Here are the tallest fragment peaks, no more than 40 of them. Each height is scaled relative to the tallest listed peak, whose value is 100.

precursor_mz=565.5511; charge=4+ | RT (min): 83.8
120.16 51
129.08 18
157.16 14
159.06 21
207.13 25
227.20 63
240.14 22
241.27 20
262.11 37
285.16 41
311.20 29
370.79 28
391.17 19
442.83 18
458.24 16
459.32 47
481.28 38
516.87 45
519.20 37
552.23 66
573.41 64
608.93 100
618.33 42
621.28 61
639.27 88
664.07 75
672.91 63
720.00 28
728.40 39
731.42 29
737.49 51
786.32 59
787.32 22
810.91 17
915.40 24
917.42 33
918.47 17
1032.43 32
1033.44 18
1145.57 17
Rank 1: RQPVASFEQALDWLVKESR (0.99)
Calculated monoisotopic mass: 2258.1808 Da
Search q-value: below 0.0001
Observed mass: 2258.175 Da
Order taken from the database: R1-Q2, P3-V4, S18-R19
Assigned peaks:
262.11	y2
391.17	y3
519.20	y4
618.33	y5
731.42	y6
917.42	y7
459.32	y7++
1032.43	y8
516.87	y8++
1145.57	y9
573.41	y9++
608.93	y10++
672.91	y11++
737.49	y12++
810.91	y13++
285.16	b2
481.28	b4
552.23	b5
639.27	b6
786.32	b7
915.40	b8
458.24	b8++
621.28	b6-H2O
311.20	b6-H2O++
129.08	a1
120.16	Imm-F
159.06	Imm-W
787.32	b7 isotope
918.47	y7 isotope
1033.44	y8 isotope

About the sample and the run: Digestion was done with trypsin. The instrument was Orbitrap Fusion, and the fragmentation method was HCD. Fragment tolerance: 0.5 m/z.